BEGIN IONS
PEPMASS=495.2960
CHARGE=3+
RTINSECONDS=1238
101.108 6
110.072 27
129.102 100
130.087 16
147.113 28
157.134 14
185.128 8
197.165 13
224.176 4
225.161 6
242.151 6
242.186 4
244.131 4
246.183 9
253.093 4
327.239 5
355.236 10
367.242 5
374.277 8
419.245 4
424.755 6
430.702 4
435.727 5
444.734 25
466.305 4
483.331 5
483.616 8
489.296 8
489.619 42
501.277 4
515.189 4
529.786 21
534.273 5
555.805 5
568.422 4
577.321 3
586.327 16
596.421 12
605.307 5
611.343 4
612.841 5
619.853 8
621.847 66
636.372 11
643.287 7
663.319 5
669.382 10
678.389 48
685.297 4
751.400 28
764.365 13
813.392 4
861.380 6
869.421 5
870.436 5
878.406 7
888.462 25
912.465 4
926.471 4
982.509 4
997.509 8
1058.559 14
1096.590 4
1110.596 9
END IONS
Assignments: 101.108 (a1); 110.072 (Imm-H); 129.102 (y1-H2O); 130.087 (y1-NH3); 147.113 (y1); 157.134 (int. LA-CO); 185.128 (int. LA); 224.176 (b2-H2O); 225.161 (b2-NH3); 242.151 (int. AIG); 242.186 (b2); 244.131 (int. DK); 246.183 (y2); 253.093 (int. HD); 355.236 (int. LAIG); 367.242 (b7++); 374.277 (y3); 424.755 (b8++); 435.727 (y7-H2O++); 444.734 (y7++); 466.305 (b5-NH3); 483.331 (b5); 489.296 (y4); 489.619 (p-NH3+++); 501.277 (y8++); 515.189 (int. HDFD); 529.786 (y9++); 555.805 (b10++); 568.422 (a6); 577.321 (y10-H2O++); 586.327 (y10++); 596.421 (b6); 611.343 (b11-NH3++); 612.841 (y11-H2O++); 619.853 (b11++); 621.847 (y11++); 636.372 (y5); 669.382 (b12++); 678.389 (y12++); 751.400 (y6); 870.436 (y7-H2O); 888.462 (y7); 1058.559 (y9); 1110.596 (b10)
What it could be:
#1 KLAIGIHDFDKVK: very high, 99%
Modifications: none; Monoisotopic mass: 1482.8558 Da; Error: +6.9 ppm; Protein's organism: Methanococcus maripaludis; Precursor neutral mass: 1482.866 Da
Further peaks fit a co-eluting peptide: LNTEDIMR [z=2] - 419.245 (y3); 534.273 (y4); 663.319 (y5); 764.365 (y6); 878.406 (y7)

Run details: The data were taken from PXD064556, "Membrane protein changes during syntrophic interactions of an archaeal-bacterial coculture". The study covers Nitratidesulfovibrio vulgaris str. Hildenborough and Methanococcus maripaludis S2. Stationary-phase cells pelleted, washed, sonicated in Tris; 100 µg protein reduced, alkylated and trypsin-digested by protein aggregation capture; peptides analysed by EASY nanoLC1000 with Orbitrap Exploris 480 MS/MS, label-free. Recorded for this sample: treatment: monoculture; material: whole cells; medium: CCMA medium, anaerobic, 37 °C; time: stationary phase. The peptides result from digestion with trypsin. Spectra were acquired by HCD fragmentation; the instrument was Orbitrap Exploris 480.